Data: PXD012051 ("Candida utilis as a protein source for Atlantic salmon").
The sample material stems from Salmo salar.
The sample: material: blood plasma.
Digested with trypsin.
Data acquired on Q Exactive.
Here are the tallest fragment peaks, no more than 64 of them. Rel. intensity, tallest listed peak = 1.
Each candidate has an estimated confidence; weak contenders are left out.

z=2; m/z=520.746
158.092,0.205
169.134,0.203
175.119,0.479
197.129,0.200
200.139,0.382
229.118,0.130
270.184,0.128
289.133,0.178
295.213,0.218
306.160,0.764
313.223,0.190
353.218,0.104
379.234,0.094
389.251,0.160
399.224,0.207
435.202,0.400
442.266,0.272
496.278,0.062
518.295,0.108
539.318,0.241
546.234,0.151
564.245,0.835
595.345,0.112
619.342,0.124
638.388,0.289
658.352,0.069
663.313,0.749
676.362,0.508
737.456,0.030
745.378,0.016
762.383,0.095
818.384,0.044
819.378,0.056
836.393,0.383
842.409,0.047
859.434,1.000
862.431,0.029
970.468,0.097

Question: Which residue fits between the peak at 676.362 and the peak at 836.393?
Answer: The difference is 160.031, which corresponds to cysteine (C) with carbamidomethylation, residue mass 160.031.

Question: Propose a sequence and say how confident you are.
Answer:
- GFC[Carbamidomethyl]GTELTR (prob. 99%)

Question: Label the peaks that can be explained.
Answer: 175.119: y1 +R, 389.251: y3 +LT, 518.295: y4 +E, 619.342: y5 +T, 676.362: y6 +G, 836.393: y7 +C[Carbamidomethyl], 158.092: y1-NH3, 658.352: y6-H2O, 818.384: y7-H2O

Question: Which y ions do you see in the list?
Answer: y1, y3, y4, y5, y6 and y7.

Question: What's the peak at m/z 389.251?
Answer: m/z 389.251 corresponds to y3, i.e. the last 3 residues (LTR), charge 1+.

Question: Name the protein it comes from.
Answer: Vitamin K-dependent protein Z (LOC106574654, A0A1S3MTM4), residues 396 to 404; it is shared, with other genes numbering 1.